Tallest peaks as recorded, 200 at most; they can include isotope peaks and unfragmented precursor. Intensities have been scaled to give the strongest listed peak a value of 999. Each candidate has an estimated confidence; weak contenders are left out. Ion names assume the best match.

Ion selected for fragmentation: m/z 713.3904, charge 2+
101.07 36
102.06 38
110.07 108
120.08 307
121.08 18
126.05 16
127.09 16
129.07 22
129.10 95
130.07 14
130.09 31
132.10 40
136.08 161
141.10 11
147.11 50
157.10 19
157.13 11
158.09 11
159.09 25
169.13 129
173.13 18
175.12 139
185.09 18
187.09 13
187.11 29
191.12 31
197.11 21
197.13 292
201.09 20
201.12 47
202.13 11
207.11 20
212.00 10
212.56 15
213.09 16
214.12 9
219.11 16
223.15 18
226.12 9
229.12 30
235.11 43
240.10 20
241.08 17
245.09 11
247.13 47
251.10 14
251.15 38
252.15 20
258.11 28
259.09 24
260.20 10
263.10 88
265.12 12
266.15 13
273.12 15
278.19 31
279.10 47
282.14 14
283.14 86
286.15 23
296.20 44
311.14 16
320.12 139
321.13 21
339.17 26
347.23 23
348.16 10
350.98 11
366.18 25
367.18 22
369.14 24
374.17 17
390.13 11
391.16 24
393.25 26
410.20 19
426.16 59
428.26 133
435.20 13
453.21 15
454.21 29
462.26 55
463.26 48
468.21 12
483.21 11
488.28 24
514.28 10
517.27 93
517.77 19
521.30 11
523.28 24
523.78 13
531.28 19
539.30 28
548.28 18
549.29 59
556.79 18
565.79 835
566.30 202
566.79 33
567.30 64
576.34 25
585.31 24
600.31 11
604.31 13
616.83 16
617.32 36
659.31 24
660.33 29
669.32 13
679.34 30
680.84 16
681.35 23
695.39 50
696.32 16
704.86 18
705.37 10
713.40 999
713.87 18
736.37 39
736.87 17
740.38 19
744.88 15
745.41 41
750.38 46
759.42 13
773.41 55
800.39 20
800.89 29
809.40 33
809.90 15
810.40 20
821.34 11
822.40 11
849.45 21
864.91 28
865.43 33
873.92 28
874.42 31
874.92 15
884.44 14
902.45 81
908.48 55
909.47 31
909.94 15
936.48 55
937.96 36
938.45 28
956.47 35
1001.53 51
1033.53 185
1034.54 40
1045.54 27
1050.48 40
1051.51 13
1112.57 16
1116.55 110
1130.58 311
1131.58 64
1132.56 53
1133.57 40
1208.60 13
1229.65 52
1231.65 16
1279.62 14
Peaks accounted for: 175.12 [y(1) +R] | 679.34 [y(5)] | 750.38 [y(6) +A] | 849.45 [y(7) +V] | 936.48 [y(8) +S] | 1033.53 [y(9) +P] | 517.27 [y(9)++] | 1130.58 [y(10) +P] | 565.79 [y(10)++] | 1229.65 [y(11) +V] | 197.13 [b(2) +VP] | 296.20 [b(3) +V] | 393.25 [b(4) +P] | 158.09 [y(1)-NH3] | 273.12 [y(2)-NH3] | 1112.57 [y(10)-H2O] | 556.79 [y(10)-H2O++] | 278.19 [b(3)-H2O] | 169.13 [a(2)] | 157.10 [internal-PS-CO] | 185.09 [internal-PS] | 187.11 [internal-SV] | 191.12 [internal-AF-CO] | 201.12 [internal-LD-CO] | 219.11 [internal-AF] | 229.12 [internal-LD] | 282.14 [internal-PPS] | 102.06 [immonium E] | 120.08 [immonium F] | 121.08 [immonium F isotope] | 202.13 [internal-LD-CO isotope] | 517.77 [y(9)++ isotope] | 566.30 [y(10)++ isotope] | 566.79 [y(10)++ 2nd isotope] | 1034.54 [y(9) isotope]
Assignment: VPVPPSVAFELDR [0.99]
Modifications: none; Formula: C66H104N16O19; Precursor error: -0.1 ppm; Intensity explained: 40%; Bonds covered: 8 of 12; From protein: Rho guanine nucleotide exchange factor 1 (Arhgef1, Q61210); Protein positions: 110-122; Protein's organism: Mus musculus; Order not fixed by the main ion series: V1-P2, F9-D12
Apparently also in the isolation window: FYDVELENLER/2 at m/z 713.85, with 311.14 [b(2)] | 531.28 [y(4)] | 660.33 [y(5)] | 773.41 [y(6)] | 902.45 [y(7)] | 1116.55 [y(9)] | 1279.62 [y(10)]

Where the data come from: organism=Mus musculus. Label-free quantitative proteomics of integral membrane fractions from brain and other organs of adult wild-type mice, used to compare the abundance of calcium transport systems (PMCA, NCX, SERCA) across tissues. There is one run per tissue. Sample conditions: genotype: wild type; material: spleen; extract: integral membrane fraction (carbonate-extracted); time: adult. The digest was prepared with trypsin.